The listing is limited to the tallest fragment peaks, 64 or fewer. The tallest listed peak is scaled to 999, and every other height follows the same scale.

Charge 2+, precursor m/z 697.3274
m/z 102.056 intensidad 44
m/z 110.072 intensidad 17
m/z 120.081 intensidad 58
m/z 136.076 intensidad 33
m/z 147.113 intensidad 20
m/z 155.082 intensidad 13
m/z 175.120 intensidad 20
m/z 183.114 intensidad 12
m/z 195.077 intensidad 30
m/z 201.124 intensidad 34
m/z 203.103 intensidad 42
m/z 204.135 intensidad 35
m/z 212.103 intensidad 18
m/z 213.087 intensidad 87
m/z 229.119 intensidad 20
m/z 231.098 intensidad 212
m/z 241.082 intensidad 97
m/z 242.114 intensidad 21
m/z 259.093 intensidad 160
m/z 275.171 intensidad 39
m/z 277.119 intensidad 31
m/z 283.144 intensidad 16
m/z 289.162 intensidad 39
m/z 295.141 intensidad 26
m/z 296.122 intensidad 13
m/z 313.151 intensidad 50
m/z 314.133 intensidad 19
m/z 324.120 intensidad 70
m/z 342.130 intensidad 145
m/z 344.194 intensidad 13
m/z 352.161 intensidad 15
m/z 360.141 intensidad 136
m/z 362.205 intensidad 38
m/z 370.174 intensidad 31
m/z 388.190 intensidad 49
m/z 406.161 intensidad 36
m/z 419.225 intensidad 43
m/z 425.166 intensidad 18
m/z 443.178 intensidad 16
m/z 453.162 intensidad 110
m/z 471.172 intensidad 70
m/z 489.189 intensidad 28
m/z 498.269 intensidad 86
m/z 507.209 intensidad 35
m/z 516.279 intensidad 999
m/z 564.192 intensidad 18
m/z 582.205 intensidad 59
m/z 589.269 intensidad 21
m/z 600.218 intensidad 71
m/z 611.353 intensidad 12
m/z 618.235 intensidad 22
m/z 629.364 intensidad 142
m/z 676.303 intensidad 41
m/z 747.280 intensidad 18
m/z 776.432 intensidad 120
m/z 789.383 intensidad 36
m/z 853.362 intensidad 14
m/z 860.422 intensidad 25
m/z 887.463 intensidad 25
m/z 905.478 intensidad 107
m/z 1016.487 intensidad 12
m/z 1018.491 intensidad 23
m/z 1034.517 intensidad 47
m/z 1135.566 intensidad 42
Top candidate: EETEEFIPGSAGK
Posterior probability: 99%
Alternative assignments: nothing close
Modifications: none
Elemental formula: C60H92N14O24
Calculated monoisotopic mass: 1392.6409 Da
Precursor mass error: -0.5 ppm
Share of listed intensity explained: 76%
Protein match: Hyaluronan/mRNA-binding protein domain-containing protein (SMACR_05296, A0A8S8ZNC7)
Organism: Sordaria macrospora
Order not fixed by the main ion series: none
Labelled peaks: [(516.279, "y6+"), (231.098, "a2+"), (259.093, "b2+"), (342.130, "b3-H2O+"), (629.364, "y7+"), (360.141, "b3+"), (776.432, "y8+"), (905.478, "y9+"), (241.082, "b2-H2O+"), (498.269, "y6-H2O+"), (600.218, "b5-H2O+"), (471.172, "b4-H2O+"), (120.081, "imm(F)"), (313.151, "internal PGSA"), (1034.517, "y10+"), (102.056, "a1+"), (419.225, "y5+"), (1135.566, "y11+"), (275.171, "y3+"), (362.205, "y4+"), (406.161, "internal EEF"), (507.209, "internal TEEF"), (204.135, "y2+"), (277.119, "internal EF"), (370.174, "internal PGSAG"), (489.189, "b4+"), (887.463, "y9-H2O+"), (242.114, "internal PGS"), (147.113, "y1+"), (747.280, "b6-H2O+"), (344.194, "y4-H2O+"), (155.082, "internal PG"), (611.353, "y7-H2O+")]

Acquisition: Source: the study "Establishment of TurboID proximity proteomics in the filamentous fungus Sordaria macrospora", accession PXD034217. The origin of the sample is Sordaria macrospora. The proteins were cleaved with trypsin. Instrument = Q Exactive HF. Note that fragments of known charge are reported as if singly charged.